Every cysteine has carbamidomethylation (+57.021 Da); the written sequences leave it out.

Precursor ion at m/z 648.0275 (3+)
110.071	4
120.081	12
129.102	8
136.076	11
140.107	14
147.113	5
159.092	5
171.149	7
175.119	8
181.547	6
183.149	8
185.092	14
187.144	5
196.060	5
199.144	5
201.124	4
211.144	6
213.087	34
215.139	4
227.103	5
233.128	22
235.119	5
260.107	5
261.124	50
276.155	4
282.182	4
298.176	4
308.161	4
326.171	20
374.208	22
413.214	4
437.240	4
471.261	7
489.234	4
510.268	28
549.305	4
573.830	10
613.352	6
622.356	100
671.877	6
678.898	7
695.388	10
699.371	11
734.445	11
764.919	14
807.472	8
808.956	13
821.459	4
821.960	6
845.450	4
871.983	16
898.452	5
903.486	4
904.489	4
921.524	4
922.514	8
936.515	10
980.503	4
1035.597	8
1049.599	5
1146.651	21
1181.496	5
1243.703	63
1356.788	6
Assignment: DPIPYLPPLEK(+56.03)LPHEK (0.90)
Chemical formula: C93H144N20O25
Monoisotopic mass: 1941.0612 Da
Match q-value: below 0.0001
What each peak is: y_1 +K = 147.113, y_2 +E = 276.155, y_3 +H = 413.214, y_4 +P = 510.268, y_6 +K(+56.03)L = 807.472, y_7 +E = 936.515, y_8 +L = 1049.599, y_9 +P = 1146.651, y_9++ = 573.830, y_10 +P = 1243.703, y_10++ = 622.356, y_11 +L = 1356.788, y_11++ = 678.898, y_13++ +PY = 808.956, b_2 +DP = 213.087, b_3 +I = 326.171, b_6 +PYL = 699.371, y_1-H2O = 129.102, y_10-H2O++ = 613.352, b_3-H2O = 308.161, a_2 = 185.092, a_3 = 298.176, internal PI-CO = 183.149, internal PI = 211.144, internal PY-CO = 233.128, internal PH = 235.119, internal PY = 261.124, internal IPY = 374.208, internal PPLE = 437.240, internal PIPY = 471.261, internal PPLEK(+56.03)L = 734.445, imm H = 110.071, imm Y = 136.076

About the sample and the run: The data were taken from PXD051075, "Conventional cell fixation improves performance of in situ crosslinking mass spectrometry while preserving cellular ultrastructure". Organisms in this study: Escherichia coli and Homo sapiens. Live, formaldehyde-fixed or fixed+permeabilized A549 cells labeled with 1 mM NHS ester for 30 min, Tris-quenched, formaldehyde reversed by boiling, SP3 cleanup, trypsin digest, C18 ZipTip; nanoLC C18 50 cm, Orbitrap Eclipse DDA stepped HCD. Experimental condition: strain: A549; material: cells; treatment: no fixation; dose: 1 mM labeling reagent; time: 30 min labeling; medium: Ham's F-12K with 10% FBS. Proteolysis was carried out with trypsin. The instrument in this experiment was Orbitrap Eclipse; ions were fragmented by HCD.